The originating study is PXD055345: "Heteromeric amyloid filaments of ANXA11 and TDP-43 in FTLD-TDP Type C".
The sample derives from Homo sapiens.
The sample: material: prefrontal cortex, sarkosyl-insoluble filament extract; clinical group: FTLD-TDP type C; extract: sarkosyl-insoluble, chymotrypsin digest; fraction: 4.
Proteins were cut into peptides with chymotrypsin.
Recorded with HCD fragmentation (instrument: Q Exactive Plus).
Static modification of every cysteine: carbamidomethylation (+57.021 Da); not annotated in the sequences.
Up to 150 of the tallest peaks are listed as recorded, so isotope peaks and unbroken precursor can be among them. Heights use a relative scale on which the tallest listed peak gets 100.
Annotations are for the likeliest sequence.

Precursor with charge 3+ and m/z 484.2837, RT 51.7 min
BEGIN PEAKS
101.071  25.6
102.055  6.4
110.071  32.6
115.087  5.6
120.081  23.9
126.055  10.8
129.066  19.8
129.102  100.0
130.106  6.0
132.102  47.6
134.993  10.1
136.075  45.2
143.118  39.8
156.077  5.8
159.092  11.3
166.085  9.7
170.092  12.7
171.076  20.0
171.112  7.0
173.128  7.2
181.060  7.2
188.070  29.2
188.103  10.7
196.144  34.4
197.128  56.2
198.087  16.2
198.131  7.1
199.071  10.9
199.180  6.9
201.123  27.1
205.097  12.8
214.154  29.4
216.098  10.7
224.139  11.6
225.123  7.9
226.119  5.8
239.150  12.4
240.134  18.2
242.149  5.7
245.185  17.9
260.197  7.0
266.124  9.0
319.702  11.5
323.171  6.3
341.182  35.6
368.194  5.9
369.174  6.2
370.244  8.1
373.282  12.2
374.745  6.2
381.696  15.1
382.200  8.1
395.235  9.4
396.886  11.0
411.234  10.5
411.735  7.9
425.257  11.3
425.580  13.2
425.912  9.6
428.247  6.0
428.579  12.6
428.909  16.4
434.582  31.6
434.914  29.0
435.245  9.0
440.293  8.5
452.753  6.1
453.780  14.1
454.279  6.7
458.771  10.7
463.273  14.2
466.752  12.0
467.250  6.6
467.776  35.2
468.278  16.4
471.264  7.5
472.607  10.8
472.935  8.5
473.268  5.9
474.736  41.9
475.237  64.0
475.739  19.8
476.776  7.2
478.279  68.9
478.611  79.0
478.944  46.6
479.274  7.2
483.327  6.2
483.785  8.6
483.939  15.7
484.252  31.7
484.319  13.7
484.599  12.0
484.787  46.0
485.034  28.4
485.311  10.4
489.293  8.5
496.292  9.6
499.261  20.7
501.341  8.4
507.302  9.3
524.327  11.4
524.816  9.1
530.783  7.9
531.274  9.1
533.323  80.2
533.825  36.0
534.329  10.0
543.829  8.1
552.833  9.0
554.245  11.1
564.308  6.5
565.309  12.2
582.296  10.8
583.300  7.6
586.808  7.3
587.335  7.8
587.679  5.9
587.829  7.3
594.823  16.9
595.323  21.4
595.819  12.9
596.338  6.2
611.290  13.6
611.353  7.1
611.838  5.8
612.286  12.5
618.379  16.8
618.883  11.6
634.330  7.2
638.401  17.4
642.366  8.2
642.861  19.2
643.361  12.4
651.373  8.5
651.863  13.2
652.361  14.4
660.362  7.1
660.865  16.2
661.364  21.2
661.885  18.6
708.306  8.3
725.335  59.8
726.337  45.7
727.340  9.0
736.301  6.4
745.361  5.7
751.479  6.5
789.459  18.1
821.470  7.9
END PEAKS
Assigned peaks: 101.071 = a1; 102.055 = imm(E); 110.071 = imm(H); 132.102 = y1; 188.103 = a2; 198.087 = b2-H2O; 199.071 = b2-NH3; 216.098 = b2; 245.185 = y2; 319.702 = y5++; 368.194 = b4-H2O; 369.174 = b4-NH3; 370.244 = int QKL; 373.282 = y3; 428.247 = int IGEK; 440.293 = y7++; 466.752 = b9-H2O++; 467.250 = b9-H2O++ M+1; 478.279 = precursor-H2O+++; 478.611 = precursor-NH3+++; 478.944 = precursor-NH3+++ M+1; 479.274 = precursor-NH3+++ M+2; 483.327 = y4-H2O; 501.341 = y4; 507.302 = int KLHQ; 524.327 = y9-H2O++; 524.816 = y9-NH3++; 530.783 = b10-H2O++; 531.274 = b10-NH3++; 533.323 = y9++; 533.825 = y9++ M+1; 534.329 = y9++ M+2; 594.823 = b11-H2O++; 595.323 = b11-NH3++; 595.819 = b11-NH3++ M+1; 618.379 = y11++; 618.883 = y11++ M+1; 638.401 = y5; 651.373 = b12-H2O++; 651.863 = b12-NH3++; 652.361 = b12-NH3++ M+1; 661.885 = y12++; 751.479 = y6
Sequence: QSGIGEKLHQKLL
ID confidence: 99%
Modifications: none
Chemical formula: C64H111N19O19
Calculated monoisotopic mass: 1449.8304 Da
Precursor error: -0.8 ppm
Share of listed intensity explained: 32%
Cleavages seen: 10 of 12
From protein: Peroxisomal carnitine O-octanoyltransferase (CROT, Q9UKG9)
Protein's organism: Homo sapiens
Neutral mass: 1449.829 Da
Order not shown by the fragments: G3-I4, G5-E6